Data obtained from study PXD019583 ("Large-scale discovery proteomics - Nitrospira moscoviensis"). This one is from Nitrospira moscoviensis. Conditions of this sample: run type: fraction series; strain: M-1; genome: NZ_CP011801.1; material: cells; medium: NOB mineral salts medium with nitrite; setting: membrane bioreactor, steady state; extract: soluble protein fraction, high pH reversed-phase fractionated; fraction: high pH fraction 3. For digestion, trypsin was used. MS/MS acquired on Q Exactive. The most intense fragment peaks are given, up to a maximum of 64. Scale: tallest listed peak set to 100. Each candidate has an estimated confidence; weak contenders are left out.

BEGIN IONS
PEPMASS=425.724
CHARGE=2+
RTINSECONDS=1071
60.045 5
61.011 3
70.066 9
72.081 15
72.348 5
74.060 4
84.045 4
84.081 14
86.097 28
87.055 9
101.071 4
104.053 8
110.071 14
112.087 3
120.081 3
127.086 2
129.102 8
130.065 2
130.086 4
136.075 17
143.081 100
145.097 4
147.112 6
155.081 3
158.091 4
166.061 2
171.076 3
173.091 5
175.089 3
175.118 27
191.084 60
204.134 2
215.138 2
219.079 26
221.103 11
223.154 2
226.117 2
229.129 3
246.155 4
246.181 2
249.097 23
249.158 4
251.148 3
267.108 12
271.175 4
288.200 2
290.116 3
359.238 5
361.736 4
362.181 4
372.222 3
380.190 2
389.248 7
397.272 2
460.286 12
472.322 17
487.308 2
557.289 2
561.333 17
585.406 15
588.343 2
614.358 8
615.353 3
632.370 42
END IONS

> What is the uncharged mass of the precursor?
First m/z − 1.00728, then × 2: 849.433 Da.

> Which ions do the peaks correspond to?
{"a2": 191.084, "y6": 632.370, "imm. L/I": 86.097, "y1": 175.118, "b2": 219.079, "y5": 561.333, "y4": 460.286, "imm. M": 104.053, "y6-H2O": 614.358, "y3": 389.248, "int. AT": 173.091, "a1": 60.045, "y1-NH3": 158.091, "imm. T": 74.060, "y2-NH3": 271.175, "int. AT-CO": 145.097, "y3-NH3": 372.222, "b3": 290.116, "imm. R-NH3": 112.087, "int. AT-H2O": 155.081, "int. TL": 215.138, "y2": 288.200}

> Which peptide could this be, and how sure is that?
SMATATLR
Posterior probability: 0.99
Likely also present: EHILLAR (2+), giving y2 246.155, b2 267.108, y3 359.238, b3 380.190, y4 472.322, y5 585.406